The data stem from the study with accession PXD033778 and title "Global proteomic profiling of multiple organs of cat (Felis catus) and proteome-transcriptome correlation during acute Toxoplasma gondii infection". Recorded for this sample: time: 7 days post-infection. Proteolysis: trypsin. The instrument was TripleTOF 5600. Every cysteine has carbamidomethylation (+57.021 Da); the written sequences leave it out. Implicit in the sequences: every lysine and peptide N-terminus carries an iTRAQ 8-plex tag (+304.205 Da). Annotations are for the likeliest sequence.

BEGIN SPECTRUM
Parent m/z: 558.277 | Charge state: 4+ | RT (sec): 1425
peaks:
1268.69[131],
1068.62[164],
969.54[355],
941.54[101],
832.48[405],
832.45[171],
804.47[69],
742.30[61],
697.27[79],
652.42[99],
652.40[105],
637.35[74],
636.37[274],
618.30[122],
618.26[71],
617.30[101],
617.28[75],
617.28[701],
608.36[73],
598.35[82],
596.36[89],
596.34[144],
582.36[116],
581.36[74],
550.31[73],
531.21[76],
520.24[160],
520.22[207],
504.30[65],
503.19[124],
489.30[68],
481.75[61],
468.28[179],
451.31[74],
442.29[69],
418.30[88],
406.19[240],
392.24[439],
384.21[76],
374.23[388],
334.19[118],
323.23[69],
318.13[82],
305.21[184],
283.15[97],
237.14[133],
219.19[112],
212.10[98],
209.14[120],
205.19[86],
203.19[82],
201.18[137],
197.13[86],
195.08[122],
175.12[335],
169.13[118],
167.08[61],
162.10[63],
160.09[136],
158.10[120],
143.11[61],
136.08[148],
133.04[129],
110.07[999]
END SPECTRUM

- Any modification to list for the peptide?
  No modification to report.

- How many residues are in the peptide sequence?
  Number of residues: 17.

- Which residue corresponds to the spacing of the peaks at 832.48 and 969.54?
  Peak-to-peak difference 137.06; matches histidine (H), residue mass 137.06.

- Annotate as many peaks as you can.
  y1 +R 175.12 | y3 +AC 406.19 | y4 +N 520.24 | y5 +P 617.28 | b1 +S 392.24 | b2 +P 489.30 | b3 +F 636.37 | b5 +PV 832.48 | b6 +H 969.54 | b7 +V 1068.62 | b9 +AE 1268.69 | y2-17 318.13 | a3 608.36 | imm. H 110.07 | imm. C(cam) 133.04 | cleaved tag 305.21

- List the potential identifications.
  SPFPVHVAEACNPNACR
Assignment confidence: 0.90

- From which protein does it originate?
  Calponin-homology (CH) domain-containing protein (FLNC, A0ABI7X0E5), residues 463 to 479.

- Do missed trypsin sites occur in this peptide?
  Zero missed sites.